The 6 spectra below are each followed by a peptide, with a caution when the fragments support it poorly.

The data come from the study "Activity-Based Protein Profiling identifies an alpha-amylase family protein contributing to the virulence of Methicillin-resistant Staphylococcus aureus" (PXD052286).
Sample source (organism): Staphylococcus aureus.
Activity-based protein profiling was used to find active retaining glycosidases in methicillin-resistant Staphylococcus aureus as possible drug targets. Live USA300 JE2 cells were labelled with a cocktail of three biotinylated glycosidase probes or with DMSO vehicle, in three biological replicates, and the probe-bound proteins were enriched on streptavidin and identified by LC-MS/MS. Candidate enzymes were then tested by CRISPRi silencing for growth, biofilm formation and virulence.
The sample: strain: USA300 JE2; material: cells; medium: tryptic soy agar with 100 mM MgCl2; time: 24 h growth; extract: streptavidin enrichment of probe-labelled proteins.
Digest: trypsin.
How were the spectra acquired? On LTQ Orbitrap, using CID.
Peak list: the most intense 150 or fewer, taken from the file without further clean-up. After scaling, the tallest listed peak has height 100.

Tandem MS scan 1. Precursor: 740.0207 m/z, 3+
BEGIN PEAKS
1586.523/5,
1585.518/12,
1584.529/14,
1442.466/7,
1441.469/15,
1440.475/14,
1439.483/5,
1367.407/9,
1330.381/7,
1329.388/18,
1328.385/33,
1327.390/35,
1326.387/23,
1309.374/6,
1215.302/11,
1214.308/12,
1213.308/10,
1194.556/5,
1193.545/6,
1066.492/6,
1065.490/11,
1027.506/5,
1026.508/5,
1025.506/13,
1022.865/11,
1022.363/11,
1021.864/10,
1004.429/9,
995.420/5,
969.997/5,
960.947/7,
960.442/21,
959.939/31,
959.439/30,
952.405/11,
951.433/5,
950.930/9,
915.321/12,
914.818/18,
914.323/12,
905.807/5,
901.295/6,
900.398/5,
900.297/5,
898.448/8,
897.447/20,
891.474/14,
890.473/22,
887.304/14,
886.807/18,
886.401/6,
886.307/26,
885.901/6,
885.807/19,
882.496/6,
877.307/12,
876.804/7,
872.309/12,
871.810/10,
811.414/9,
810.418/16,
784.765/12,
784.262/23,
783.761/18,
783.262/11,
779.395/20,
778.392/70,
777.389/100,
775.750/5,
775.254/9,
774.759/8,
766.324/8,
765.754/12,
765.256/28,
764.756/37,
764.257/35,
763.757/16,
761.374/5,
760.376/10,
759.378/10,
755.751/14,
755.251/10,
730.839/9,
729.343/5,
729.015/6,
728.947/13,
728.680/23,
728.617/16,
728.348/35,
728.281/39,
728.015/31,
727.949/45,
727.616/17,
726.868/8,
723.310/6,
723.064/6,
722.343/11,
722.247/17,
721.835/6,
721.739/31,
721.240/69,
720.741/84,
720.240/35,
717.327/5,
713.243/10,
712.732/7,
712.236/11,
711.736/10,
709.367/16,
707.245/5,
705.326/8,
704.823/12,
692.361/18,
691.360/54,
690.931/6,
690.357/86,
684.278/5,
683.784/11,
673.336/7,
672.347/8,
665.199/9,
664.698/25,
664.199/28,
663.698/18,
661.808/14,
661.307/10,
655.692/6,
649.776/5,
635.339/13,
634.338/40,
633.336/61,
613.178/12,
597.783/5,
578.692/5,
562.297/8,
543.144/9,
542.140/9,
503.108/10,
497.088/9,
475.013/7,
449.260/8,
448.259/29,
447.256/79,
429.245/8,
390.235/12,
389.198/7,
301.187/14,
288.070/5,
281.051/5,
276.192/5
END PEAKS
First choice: SKEEYEWLQQSTFNFPGK [0.90]
What each peak is: 959.939 = b15 2+ 13C, 959.439 = b15 2+, 960.442 = b15 2+ 13C2, 897.447 = y8, 709.367 = y6, 810.418 = y7, 301.187 = y3, 661.808 = b10 2+ 13C, 1025.506 = y9, 704.823 = b11 2+, 1065.490 = b8, 952.405 = b7, 661.307 = b10 2+, 950.930 = b15-NH3 2+, 766.324 = b6, 726.868 = y12 2+, 562.297 = y5, 898.448 = y8 13C, 705.326 = b11 2+ 13C, 960.947 = b15 2+ 13C3, 885.901 = b14 2+, 1193.545 = b9, 1066.492 = b8 13C, 886.401 = b14 2+ 13C, 1027.506 = y9 13C2, 1194.556 = b9 13C, 1026.508 = y9 13C, 951.433 = b15-NH3 2+ 13C

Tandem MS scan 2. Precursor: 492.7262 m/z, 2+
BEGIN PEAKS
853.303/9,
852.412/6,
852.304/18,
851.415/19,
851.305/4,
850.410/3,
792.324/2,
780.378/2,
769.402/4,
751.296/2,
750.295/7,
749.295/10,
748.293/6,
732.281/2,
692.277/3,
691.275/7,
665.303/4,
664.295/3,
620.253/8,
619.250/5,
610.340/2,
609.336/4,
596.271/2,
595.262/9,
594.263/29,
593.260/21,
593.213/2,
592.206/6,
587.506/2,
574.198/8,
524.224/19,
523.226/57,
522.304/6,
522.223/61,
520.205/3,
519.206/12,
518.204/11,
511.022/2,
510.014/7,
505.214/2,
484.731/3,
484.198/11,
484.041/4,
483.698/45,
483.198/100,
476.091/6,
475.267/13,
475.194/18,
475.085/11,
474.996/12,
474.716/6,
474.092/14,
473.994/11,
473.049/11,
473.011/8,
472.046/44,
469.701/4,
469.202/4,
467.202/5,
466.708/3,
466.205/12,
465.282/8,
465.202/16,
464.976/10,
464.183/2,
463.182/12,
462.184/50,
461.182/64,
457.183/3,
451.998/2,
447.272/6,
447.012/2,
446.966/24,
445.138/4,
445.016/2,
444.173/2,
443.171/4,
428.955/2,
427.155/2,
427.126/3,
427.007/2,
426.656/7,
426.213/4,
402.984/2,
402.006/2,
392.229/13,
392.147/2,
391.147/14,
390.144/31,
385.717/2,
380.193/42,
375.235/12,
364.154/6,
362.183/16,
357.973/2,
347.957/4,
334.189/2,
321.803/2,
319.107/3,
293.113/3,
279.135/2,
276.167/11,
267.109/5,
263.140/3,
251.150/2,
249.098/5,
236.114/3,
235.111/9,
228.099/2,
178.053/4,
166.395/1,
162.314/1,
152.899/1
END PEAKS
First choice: EDMSFVTR [0.90]
What each peak is: 362.183 = y6-NH3 2+, 375.235 = y3, 276.167 = y2, 691.275 = b6-H2O, 592.206 = b5-H2O, 522.304 = y4, 445.138 = b4-H2O, 609.336 = y5, 692.277 = b6-H2O 13C, 610.340 = y5 13C, 593.213 = b5-H2O 13C, 792.324 = b7-H2O

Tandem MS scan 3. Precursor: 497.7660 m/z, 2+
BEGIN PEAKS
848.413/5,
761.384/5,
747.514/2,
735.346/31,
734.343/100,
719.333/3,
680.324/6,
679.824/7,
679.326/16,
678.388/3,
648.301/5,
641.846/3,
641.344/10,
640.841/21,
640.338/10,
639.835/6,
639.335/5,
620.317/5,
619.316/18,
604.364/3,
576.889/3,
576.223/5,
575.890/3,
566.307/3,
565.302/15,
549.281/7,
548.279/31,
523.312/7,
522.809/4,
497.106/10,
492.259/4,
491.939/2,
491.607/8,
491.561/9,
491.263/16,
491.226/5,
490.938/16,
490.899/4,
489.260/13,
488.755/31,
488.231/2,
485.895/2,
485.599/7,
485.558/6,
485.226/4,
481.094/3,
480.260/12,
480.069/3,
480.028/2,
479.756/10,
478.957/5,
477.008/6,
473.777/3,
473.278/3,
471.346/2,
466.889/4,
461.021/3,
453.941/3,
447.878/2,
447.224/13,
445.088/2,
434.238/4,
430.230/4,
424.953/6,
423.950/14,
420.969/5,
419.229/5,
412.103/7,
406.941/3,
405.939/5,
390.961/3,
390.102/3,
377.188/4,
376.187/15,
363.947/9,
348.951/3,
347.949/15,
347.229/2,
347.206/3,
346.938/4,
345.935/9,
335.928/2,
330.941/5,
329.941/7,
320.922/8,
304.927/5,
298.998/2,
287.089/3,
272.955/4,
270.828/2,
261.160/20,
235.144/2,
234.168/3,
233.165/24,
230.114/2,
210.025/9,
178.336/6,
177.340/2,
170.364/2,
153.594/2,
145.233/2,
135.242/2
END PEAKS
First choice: GASTIAM(+15.99)LSK [0.90]
What each peak is: 548.279 = y5-NH3, 488.755 = prec-H2O 2+, 565.302 = y5, 489.260 = prec-H2O 2+ 13C, 549.281 = y5-NH3 13C, 848.413 = b9, 761.384 = b8, 648.301 = b7, 430.230 = b5, 678.388 = y6, 566.307 = y5 13C, 347.229 = y3

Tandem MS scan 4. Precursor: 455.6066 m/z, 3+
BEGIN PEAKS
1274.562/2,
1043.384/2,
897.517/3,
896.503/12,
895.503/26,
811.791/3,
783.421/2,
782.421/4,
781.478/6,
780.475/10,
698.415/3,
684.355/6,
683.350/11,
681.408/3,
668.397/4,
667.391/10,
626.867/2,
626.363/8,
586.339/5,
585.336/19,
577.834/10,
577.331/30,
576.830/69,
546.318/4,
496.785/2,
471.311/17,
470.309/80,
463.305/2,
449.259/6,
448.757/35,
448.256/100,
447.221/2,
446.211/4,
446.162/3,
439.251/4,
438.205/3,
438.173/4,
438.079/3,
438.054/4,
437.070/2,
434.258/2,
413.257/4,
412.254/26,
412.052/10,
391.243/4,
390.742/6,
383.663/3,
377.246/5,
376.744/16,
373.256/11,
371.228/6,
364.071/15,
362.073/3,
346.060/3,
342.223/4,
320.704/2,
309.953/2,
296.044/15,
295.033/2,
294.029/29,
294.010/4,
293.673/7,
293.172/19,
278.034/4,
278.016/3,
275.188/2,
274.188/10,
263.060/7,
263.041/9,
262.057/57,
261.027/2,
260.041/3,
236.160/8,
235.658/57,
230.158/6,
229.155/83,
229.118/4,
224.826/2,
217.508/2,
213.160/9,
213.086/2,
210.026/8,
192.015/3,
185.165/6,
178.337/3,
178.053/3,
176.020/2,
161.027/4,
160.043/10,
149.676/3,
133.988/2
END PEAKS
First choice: LVIHGFLDPVVR [0.99]
What each peak is: 448.256 = b8 2+, 470.309 = y4, 576.830 = y10 2+, 235.658 = y4 2+, 448.757 = b8 2+ 13C, 577.331 = y10 2+ 13C, 895.503 = b8, 585.336 = y5, 293.172 = y5 2+, 471.311 = y4 13C, 896.503 = b8 13C, 373.256 = y3, 274.188 = y2, 667.391 = b6, 780.475 = b7, 577.834 = y10 2+ 13C2, 213.160 = b2, 236.160 = y4 2+ 13C, 626.363 = y11 2+, 293.673 = y5 2+ 13C, 185.165 = a2, 449.259 = b8 2+ 13C2, 781.478 = b7 13C, 390.742 = b7 2+, 586.339 = y5 13C, 668.397 = b6 13C, 439.251 = b8-H2O 2+, 391.243 = b7 2+ 13C, 546.318 = b10 2+, 229.118 = internal LD, 698.415 = y6, 626.867 = y11 2+ 13C, 213.086 = internal DP, 496.785 = b9 2+, 463.305 = b4, 275.188 = y2 13C

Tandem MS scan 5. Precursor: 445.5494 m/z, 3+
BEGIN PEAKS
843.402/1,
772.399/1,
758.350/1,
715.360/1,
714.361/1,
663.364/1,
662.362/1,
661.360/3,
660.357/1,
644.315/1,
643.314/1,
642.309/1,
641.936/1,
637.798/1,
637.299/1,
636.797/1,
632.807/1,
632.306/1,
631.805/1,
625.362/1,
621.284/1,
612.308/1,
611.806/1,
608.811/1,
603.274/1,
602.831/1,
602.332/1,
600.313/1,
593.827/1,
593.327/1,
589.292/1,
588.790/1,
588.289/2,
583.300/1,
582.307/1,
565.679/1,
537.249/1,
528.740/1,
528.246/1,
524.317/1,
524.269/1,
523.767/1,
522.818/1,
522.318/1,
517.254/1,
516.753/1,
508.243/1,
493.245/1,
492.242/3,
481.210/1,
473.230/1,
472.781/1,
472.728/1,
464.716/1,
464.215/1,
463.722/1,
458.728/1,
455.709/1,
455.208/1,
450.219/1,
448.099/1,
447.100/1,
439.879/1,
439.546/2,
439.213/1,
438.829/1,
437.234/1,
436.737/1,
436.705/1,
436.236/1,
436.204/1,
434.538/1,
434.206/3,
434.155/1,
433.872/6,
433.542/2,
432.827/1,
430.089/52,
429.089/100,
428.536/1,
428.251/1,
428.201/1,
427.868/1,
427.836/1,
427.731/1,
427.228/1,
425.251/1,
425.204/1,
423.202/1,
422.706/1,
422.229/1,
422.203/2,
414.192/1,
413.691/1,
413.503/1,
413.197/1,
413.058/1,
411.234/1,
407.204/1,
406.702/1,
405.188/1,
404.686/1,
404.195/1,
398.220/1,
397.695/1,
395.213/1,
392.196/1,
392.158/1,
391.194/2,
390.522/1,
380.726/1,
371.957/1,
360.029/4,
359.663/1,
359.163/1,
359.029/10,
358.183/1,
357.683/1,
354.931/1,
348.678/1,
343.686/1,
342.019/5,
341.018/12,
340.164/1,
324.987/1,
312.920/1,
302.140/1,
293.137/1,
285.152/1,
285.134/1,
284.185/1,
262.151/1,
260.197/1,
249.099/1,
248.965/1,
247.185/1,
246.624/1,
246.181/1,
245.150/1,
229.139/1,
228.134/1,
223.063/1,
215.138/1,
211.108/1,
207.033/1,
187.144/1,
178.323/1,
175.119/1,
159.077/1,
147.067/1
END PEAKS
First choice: FHLTTNETESR [0.60]
What each peak is: 492.242 = y4, 391.194 = y3, 439.546 = prec-H2O 3+, 422.203 = b7 2+, 413.691 = b7-NH3 2+, 472.728 = b8 2+, 285.134 = b2, 422.706 = b7 2+ 13C, 464.215 = b8-NH3 2+, 516.753 = y9-H2O 2+, 621.284 = y5, 413.197 = b7-H2O 2+, 262.151 = y2, 517.254 = y9-H2O 2+ 13C, 246.624 = y4 2+, 493.245 = y4 13C, 414.192 = b7-NH3 2+ 13C, 357.683 = b6 2+, 714.361 = b6, 603.274 = y5-H2O, 348.678 = b6-H2O 2+, 464.716 = b8-NH3 2+ 13C, 473.230 = b8 2+ 13C, 600.313 = b5, 463.722 = b8-H2O 2+, 398.220 = b3, 843.402 = b7, 175.119 = y1, 537.249 = b9 2+, 528.246 = b9-H2O 2+, 439.879 = prec-H2O 3+ 13C, 392.196 = y3 13C, 528.740 = b9-NH3 2+, 359.163 = y6-H2O 2+, 358.183 = b6 2+ 13C, 582.307 = b5-H2O, 715.360 = b6 13C, 302.140 = y5-H2O 2+

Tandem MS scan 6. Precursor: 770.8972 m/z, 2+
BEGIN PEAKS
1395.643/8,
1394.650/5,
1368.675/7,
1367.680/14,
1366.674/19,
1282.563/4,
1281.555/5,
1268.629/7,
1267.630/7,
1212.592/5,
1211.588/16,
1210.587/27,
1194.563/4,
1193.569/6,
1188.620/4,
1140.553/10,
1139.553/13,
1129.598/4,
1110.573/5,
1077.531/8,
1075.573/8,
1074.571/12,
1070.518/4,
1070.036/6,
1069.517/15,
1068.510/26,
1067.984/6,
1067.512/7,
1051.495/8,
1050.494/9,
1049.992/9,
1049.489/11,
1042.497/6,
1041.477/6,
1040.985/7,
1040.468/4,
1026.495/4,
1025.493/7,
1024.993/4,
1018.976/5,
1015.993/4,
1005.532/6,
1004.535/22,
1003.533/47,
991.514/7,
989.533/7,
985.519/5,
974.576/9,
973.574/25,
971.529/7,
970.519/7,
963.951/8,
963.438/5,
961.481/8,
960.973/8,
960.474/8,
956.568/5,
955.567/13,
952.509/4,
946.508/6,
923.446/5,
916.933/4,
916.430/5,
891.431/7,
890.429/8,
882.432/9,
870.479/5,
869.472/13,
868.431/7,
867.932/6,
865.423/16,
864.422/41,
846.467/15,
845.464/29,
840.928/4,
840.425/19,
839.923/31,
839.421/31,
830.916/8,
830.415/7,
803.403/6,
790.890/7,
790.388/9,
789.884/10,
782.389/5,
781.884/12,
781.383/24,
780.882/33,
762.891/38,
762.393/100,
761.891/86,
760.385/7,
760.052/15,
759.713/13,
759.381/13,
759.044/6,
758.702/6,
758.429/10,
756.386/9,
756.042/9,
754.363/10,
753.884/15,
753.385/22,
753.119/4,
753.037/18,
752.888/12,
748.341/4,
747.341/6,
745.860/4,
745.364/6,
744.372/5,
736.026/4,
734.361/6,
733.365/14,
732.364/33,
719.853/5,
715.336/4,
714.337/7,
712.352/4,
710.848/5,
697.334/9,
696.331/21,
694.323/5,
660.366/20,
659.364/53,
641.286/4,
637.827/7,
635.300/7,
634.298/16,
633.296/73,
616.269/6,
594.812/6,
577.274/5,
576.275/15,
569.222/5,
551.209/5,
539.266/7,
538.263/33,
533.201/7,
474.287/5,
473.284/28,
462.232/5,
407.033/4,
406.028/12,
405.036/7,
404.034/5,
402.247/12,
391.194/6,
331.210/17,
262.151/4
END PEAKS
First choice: (-17.03)-QQLNAGTSVWAAGVR [0.99]
What each peak is: 762.393 = prec-NH3 2+, 761.891 = prec-H2O 2+, 659.364 = y6, 1003.533 = y10, 864.422 = b9-H2O, 762.891 = prec-NH3 2+ 13C, 538.263 = b5, 845.464 = y8, 473.284 = y5, 1210.587 = b12, 1068.510 = b10, 1004.535 = y10 13C, 696.331 = b7, 660.366 = y6 13C, 1366.674 = b14, 331.210 = y3, 1211.588 = b12 13C, 865.423 = b9-H2O 13C, 1069.517 = b10 13C, 846.467 = y8 13C, 1367.680 = b14 13C, 1139.553 = b11, 402.247 = y4, 1074.571 = y11, 758.429 = y7, 1140.553 = b11 13C, 882.432 = b9, 697.334 = b7 13C, 1075.573 = y11 13C, 1368.675 = b14 13C2, 539.266 = b5 13C, 946.508 = y9, 594.812 = y12 2+, 1193.569 = b12-NH3, 1005.532 = y10 13C2, 985.519 = y10-H2O, 1212.592 = b12 13C2, 474.287 = y5 13C, 1188.620 = y12, 1194.563 = b12-NH3 13C, 1070.518 = b10 13C2